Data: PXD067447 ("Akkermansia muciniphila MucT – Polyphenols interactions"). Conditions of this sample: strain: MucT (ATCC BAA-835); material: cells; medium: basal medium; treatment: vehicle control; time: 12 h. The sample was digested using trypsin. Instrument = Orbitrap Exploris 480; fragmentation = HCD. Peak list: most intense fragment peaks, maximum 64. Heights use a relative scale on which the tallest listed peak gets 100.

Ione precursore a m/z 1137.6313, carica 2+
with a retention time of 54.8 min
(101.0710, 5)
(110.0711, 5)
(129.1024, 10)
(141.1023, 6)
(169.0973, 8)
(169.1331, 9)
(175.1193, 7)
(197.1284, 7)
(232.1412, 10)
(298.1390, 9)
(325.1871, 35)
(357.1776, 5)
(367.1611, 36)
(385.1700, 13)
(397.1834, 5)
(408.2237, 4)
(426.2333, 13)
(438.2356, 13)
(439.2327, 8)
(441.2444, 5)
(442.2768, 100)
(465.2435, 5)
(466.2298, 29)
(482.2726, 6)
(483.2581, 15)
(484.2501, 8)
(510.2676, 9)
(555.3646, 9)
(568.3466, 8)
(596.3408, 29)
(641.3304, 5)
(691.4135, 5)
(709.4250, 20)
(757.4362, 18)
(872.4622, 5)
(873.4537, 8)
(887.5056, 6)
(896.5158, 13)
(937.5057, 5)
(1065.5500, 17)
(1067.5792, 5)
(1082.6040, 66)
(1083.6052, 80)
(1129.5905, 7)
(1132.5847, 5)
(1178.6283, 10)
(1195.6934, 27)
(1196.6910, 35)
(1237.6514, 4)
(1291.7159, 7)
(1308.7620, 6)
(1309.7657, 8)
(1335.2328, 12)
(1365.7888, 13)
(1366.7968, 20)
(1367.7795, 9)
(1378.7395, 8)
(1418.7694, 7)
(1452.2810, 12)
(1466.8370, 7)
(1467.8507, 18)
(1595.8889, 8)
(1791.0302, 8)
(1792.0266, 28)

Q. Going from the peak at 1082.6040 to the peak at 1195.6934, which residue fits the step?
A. The observed gap, 113.0894, agrees with the residue mass of leucine or isoleucine (L/I), 113.0841.

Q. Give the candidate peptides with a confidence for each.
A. [Gln->pyro-Glu]-QSVSVPVQTGILPIDAMIPIGR
Confidence in the match: confident, 99%

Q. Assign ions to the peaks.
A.
175.1193: y1
232.1412: y2
442.2768: y4
555.3646: y5
757.4362: y7
872.4622: y8
1082.6040: y10
1195.6934: y11
1308.7620: y12
1365.7888: y13
1466.8370: y14
1791.0302: y17
298.1390: b3
385.1700: b4
887.5056: y17-NH3^2
367.1611: b4-H2O
466.2298: b5-H2O
357.1776: a4
325.1871: internal-PVQ
426.2333: internal-PVQT
483.2581: internal-PVQTG
596.3408: internal-PVQTGI
641.3304: internal-PIDAMI
101.0710: imm Q
1083.6052: y10 13C
1196.6910: y11 13C
1309.7657: y12 13C
1366.7968: y13 13C

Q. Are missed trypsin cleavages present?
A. The peptide contains none.

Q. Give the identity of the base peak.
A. The annotation at m/z 442.2768 is y4, which stands for the last 4 residues (PIGR), charge 1+.